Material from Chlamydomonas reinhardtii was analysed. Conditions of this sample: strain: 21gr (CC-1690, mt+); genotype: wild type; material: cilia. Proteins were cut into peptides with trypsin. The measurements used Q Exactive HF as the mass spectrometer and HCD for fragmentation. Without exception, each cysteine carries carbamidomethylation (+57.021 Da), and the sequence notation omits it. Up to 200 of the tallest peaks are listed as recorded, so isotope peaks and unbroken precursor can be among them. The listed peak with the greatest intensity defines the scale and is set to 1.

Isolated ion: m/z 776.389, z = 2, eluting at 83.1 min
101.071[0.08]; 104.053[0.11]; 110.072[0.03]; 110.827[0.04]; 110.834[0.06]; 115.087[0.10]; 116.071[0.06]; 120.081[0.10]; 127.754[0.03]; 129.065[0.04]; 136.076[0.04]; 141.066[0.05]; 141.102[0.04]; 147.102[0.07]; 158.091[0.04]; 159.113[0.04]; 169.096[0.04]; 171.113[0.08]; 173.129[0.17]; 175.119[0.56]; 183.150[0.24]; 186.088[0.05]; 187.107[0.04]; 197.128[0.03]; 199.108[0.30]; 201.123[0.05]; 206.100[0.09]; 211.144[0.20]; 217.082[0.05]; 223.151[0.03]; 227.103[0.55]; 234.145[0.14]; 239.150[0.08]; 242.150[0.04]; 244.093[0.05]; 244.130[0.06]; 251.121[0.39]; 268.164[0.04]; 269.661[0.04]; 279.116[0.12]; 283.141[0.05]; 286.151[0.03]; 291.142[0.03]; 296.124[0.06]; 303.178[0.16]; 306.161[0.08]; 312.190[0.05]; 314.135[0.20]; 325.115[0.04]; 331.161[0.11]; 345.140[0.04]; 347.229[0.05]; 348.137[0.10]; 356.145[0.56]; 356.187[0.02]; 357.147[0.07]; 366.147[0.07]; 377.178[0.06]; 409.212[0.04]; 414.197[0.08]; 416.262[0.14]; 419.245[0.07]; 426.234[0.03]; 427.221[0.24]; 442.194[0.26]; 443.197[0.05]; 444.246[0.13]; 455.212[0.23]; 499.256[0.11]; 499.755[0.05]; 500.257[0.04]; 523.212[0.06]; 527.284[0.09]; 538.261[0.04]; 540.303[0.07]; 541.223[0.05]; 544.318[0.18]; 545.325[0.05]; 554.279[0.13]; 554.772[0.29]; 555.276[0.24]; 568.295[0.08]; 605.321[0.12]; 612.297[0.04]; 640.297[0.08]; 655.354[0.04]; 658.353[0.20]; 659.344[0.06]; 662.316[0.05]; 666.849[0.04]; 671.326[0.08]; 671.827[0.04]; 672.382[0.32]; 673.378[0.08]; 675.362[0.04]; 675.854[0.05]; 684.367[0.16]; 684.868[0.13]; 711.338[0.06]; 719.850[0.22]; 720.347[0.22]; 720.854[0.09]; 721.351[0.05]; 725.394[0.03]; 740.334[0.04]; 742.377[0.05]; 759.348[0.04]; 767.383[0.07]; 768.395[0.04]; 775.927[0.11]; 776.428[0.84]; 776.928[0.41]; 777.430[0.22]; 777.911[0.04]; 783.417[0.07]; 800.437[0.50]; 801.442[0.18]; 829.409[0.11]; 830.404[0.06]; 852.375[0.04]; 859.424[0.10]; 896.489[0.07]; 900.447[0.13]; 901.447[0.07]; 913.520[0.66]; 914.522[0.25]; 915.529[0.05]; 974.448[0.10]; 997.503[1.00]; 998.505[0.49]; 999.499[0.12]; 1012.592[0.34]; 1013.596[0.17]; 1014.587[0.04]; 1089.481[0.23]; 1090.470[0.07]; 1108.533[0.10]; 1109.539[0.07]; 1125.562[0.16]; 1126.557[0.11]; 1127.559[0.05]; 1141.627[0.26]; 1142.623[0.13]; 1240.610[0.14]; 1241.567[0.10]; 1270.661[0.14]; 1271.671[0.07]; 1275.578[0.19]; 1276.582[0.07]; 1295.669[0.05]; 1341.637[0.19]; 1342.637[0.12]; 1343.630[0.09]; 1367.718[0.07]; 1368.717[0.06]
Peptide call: LPTDQPASHWIMR
Confidence in the match: very high
Alternative assignments: none
Monoisotopic mass: 1550.7664 Da
Matched intensity: 36%
Source protein: AAA+ ATPase domain-containing protein (CHLRE_16g685450v5, A0A2K3CUR8)
Residues: 4187-4199
Taxon: Chlamydomonas reinhardtii
Precursor neutral mass: 1550.763 Da
Order not fixed by the main ion series: none
What each peak is: 175.119 = y1; 306.161 = y2; 419.245 = y3; 605.321 = y4; 742.377 = y5; 829.409 = y6; 900.447 = y7; 997.503 = y8; 499.256 = y8(2+); 1125.562 = y9; 1240.610 = y10; 1341.637 = y11; 671.326 = y11(2+); 719.850 = y12(2+); 211.144 = b2; 312.190 = b3; 427.221 = b4; 158.091 = y1-17; 1108.533 = y9-17; 554.279 = y9-18(2+); 554.772 = y9-17(2+); 612.297 = y10-17(2+); 662.316 = y11-18(2+); 711.338 = y12-17(2+); 409.212 = b4-18; 538.261 = b5-17; 183.150 = a2; 767.383 = p-18(2+); 296.124 = internal PTD-18; 314.135 = internal PTD; 345.140 = internal TDQ; 442.194 = internal PTDQ; 101.071 = imm. Q; 104.053 = imm. M; 110.072 = imm. H; 443.197 = internal PTDQ M+1; 499.755 = y8(2+) M+1; 500.257 = y8(2+) M+2; 555.276 = y9-17(2+) M+1; 671.827 = y11(2+) M+1; 720.347 = y12(2+) M+1; 720.854 = y12(2+) M+2; 721.351 = y12(2+) M+3; 901.447 = y7 M+1; 998.505 = y8 M+1; 1109.539 = y9-17 M+1; 1126.557 = y9 M+1; 1127.559 = y9 M+2; 1342.637 = y11 M+1; 1343.630 = y11 M+2
Further peaks fit a co-eluting peptide: GGAPEEVLQQQLQR (2+, m/z 776.91): 186.088 = b3; 283.141 = b4; 303.178 = y2; 416.262 = y3; 541.223 = b6; 544.318 = y4; 640.297 = b7; 672.382 = y5; 800.437 = y6; 913.520 = y7; 1012.592 = y8; 1141.627 = y9